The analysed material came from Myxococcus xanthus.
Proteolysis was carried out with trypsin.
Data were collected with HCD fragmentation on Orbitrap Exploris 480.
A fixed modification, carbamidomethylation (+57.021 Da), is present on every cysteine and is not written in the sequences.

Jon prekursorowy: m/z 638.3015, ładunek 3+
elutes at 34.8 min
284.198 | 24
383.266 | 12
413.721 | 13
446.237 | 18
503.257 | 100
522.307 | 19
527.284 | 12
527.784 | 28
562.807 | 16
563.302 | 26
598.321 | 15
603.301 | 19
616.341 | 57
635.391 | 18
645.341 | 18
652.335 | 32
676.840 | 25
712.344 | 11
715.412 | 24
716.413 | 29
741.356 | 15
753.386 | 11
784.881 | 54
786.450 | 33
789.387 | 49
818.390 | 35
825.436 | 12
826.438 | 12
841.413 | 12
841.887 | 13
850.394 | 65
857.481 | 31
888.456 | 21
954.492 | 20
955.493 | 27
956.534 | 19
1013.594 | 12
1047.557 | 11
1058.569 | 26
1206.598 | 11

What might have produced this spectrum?
NVMSEFM[+15.9949]GLVHGVYDAK (99%)

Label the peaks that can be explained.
[(850.394, "y15^2+"), (784.881, "y14^2+"), (789.387, "y7"), (818.390, "y15-64^2+"), (652.335, "y6"), (1058.569, "y10"), (676.840, "y12^2+"), (888.456, "y8"), (603.301, "y11^2+"), (741.356, "y13^2+"), (841.887, "y15-17^2+")]
Likely co-fragmented peptide: LAVVGEDAAQVAAVLGAAER/3 at m/z 637.35, with b3 284.198, b4 383.266, y4 446.237, y5 503.257, y6 616.341, y7 715.412, y8 786.450, y9 857.481, b10 954.492